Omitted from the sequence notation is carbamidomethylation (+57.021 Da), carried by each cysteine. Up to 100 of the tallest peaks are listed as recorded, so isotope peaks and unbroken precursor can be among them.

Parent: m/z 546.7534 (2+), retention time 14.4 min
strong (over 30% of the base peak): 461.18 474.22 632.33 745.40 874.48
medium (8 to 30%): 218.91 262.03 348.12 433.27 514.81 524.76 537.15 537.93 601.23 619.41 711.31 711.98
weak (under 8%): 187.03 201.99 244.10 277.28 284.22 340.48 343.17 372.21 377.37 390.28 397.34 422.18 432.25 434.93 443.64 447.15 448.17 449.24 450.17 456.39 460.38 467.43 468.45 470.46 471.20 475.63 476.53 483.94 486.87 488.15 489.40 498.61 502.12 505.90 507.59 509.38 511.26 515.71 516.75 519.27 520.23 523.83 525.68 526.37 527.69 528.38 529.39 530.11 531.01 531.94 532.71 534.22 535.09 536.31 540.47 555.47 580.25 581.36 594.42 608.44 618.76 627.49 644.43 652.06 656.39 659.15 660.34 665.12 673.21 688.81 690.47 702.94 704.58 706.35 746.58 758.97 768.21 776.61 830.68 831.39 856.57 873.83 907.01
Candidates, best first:
1. AM(ox)EISAPDSR: 99%
Mods: oxidation on M2; Molecular formula: C43H73N13O18S; Theoretical neutral mass: 1091.4917 Da; Bonds covered: 5 of 9; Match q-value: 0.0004
What each peak is: 262.03 [y2], 474.22 [y4], 632.33 [y6], 745.40 [y7], 874.48 [y8], 218.91 [b2], 348.12 [b3], 461.18 [b4], 619.41 [b6], 831.39 [b8], 601.23 [b6-H2O], 433.27 [a4], 537.93 [p-H2O^2], 746.58 [y7 M+1]

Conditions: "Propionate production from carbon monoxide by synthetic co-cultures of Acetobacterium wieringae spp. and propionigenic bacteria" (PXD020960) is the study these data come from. Species listed for the study: Acetobacterium wieringae and Anaerotignum neopropionicum DSM 3847. Recorded for this sample: strain: Acetobacterium wieringae strain JM + Anaerotignum neopropionicum DSM 3847; material: cell pellet; treatment: carbon monoxide with 20 mM acetate; medium: basal medium with 1 mM formate, 0.1 g/L yeast extract, 20 mM acetate, CO/N2/CO2 (50:30:20) headspace; time: day 15; extract: SDS lysate, in-gel trypsin digest; fraction: gel slice 2. Protease for the digest: trypsin. For these measurements the instrument was LTQ Orbitrap and fragmentation was done by CID. Fragment m/z values are accurate only to about 0.5.